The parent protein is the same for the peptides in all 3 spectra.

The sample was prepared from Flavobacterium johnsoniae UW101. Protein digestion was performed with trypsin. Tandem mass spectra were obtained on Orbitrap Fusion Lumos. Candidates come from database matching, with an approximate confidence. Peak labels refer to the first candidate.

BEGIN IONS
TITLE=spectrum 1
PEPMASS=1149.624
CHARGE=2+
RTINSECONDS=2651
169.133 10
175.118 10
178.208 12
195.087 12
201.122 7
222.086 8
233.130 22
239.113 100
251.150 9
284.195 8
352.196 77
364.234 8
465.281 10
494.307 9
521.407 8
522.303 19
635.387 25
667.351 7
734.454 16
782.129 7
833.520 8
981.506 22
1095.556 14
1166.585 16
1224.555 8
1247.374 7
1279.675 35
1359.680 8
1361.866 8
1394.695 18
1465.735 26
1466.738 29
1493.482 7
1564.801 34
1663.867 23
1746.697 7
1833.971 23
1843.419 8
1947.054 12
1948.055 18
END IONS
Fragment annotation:
175.118	y1 +R
981.506	y8
1095.556	y9 +N
1166.585	y10 +A
1279.675	y11 +I
1394.695	y12 +D
1465.735	y13 +A
1564.801	y14 +V
1663.867	y15 +V
1833.971	y17 +GL
1947.054	y18 +I
239.113	b2 +TH
352.196	b3 +I
465.281	b4 +I
522.303	b5 +G
635.387	b6 +L
734.454	b7 +V
833.520	b8 +V
494.307	a5
251.150	HI internal
284.195	IIG internal
364.234	HII internal
1466.738	y13 iso1
1948.055	y18 iso1
Matches:
#1 THIIGLVVADIANPYFSQLAR (prob. 0.99)

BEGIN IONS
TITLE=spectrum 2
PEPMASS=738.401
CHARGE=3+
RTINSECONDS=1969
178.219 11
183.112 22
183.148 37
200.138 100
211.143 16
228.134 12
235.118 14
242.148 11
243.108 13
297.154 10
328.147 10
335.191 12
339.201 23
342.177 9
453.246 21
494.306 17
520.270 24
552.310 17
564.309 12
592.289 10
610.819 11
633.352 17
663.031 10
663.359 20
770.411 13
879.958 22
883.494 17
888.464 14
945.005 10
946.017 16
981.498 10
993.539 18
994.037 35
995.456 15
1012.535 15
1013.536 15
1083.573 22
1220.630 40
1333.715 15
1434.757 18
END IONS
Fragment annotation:
335.191	y3 +STK
520.270	y5 +GQ
633.352	y6 +I
770.411	y7 +H
883.494	y8 +L
1012.535	y9 +E
1083.573	y10 +A
1220.630	y11 +H
610.819	y11++
1333.715	y12 +L
1434.757	y13 +T
888.464	y16++ +QNV
945.005	y17++ +L
993.539	y18++ +P
228.134	b2 +NL
879.958	y16-NH3++
200.138	a2
183.148	LP-CO internal
211.143	LP internal
242.148	LQ internal
243.108	QN internal
339.201	PLQ internal
342.177	QNV internal
453.246	PLQN internal
552.310	PLQNV internal
994.037	y18++ iso1
1013.536	y9 iso1
Matches:
#1 NLPLQNVTLHAELHIGQSTK (prob. 0.99)

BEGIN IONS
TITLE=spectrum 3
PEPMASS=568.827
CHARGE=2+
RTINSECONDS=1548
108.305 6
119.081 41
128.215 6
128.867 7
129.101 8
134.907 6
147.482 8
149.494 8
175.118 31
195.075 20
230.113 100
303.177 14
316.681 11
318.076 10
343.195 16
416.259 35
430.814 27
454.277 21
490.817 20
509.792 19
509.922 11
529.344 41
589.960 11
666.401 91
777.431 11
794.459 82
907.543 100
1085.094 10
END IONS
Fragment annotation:
175.118	y1 +R
303.177	y2 +Q
416.259	y3 +L
529.344	y4 +L
666.401	y5 +H
794.459	y6 +Q
907.543	y7 +L
454.277	y7++
230.113	b2 +TQ
343.195	b3 +L
777.431	y6-NH3
509.792	y8-NH3++
Matches:
#1 TQLQHLLQR (prob. 0.99)

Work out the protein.
Sugar binding protein/LacI transcriptional regulator (Fjoh_4042, A5FCM3).

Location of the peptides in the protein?
THIIGLVVADIANPYFSQLAR (63-83), TQLQHLLQR (190-198), NLPLQNVTLHAELHIGQSTK (315-334).

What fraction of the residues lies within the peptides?
Covered: 50 of 338 residues = 15%.